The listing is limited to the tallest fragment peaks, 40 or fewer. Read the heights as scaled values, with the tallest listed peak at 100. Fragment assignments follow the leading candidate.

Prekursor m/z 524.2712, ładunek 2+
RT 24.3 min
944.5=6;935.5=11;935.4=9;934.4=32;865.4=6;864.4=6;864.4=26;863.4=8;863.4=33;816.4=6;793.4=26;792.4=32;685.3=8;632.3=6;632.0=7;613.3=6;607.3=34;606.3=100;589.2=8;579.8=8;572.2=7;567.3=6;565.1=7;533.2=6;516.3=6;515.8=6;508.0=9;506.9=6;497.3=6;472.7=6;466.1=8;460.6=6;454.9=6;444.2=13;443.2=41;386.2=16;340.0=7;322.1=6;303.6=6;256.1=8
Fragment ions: 386.2 y3+ +PNR, 443.2 y4+ +G, 606.3 y5+ +Y, 303.6 y5++, 792.4 y6+ +W, 863.4 y7+ +A, 934.4 y8+ +A, 256.1 b3+ +LAA, 589.2 y5-NH3+, 444.2 y4+ iso1, 607.3 y5+ iso1, 935.4 y8+ iso1
Proposed sequence: LAAWYGPNR
Posterior probability: 0.99
Other possibilities: none in contention
PTMs: none | Precursor mass error: -1.8 ppm | Explained intensity: 59% | Bond coverage: 6 of 8 | Residues whose order the peaks leave open: P7-R9

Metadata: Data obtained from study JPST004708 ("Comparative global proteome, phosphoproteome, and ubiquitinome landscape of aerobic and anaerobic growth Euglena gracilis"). Sample source (organism): Euglena gracilis. Sample details: strain: NIES-48; material: cells; treatment: aerobic; medium: nitrogen-free modified Cramer-Myers medium pH 3.5; extract: K-epsilon-GG ubiquitin remnant peptide enrichment; method: timsTOF HT, 60 min gradient, DDA. Enzyme used for proteolysis: trypsin. Fragment m/z values are accurate only to about 0.5.